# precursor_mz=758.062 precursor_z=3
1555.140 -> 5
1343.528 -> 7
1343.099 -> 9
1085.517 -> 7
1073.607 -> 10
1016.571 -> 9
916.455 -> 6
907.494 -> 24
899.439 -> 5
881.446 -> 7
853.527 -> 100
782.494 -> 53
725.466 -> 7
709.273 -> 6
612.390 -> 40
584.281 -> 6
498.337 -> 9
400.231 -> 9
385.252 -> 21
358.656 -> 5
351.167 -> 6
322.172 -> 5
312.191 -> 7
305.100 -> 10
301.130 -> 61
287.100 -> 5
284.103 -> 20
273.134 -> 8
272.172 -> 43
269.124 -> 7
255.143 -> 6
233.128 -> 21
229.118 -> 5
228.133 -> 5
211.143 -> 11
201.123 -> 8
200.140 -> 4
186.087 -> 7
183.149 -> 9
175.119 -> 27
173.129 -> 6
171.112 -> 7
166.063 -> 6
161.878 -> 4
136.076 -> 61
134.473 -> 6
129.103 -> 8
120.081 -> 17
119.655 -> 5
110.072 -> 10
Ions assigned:
y1 175.12
y2 272.17
y3 385.25
y4 498.34
y5 612.39
y6 725.47
y7 782.49
y8 853.53
y9 1016.57
y10 1073.61
y17 2+ 881.45
b2 301.13
b10 1085.52
y2-NH3 255.14
a2 273.13
internal-VA 171.11
internal-TV-CO 173.13
internal-PL-CO 183.15
internal-LN-CO 200.14
internal-TV 201.12
internal-PL 211.14
internal-LN 228.13
internal-DNG 287.10
internal-PLT 312.19
Imm-H 110.07
Imm-Y 136.08
Top hit: YHPLTSTVADNGYAGLNIIPR [0.99]
PTMs: none; Chemical formula: C102H158N28O31; Matched intensity: 72%; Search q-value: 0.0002; Precursor neutral mass: 2271.164 Da

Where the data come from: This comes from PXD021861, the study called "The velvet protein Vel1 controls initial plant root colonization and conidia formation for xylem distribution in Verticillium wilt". The sample under study is from Verticillium dahliae JR2. Sample details: strain: JR2; material: mycelium; medium: potato dextrose medium; time: 72 h growth; extract: GFP-Trap affinity pull-down. For digestion, trypsin was used. Instrument: Q Exactive HF. Multiply charged fragments may be listed at their singly charged m/z, since the data were charge-deconvoluted.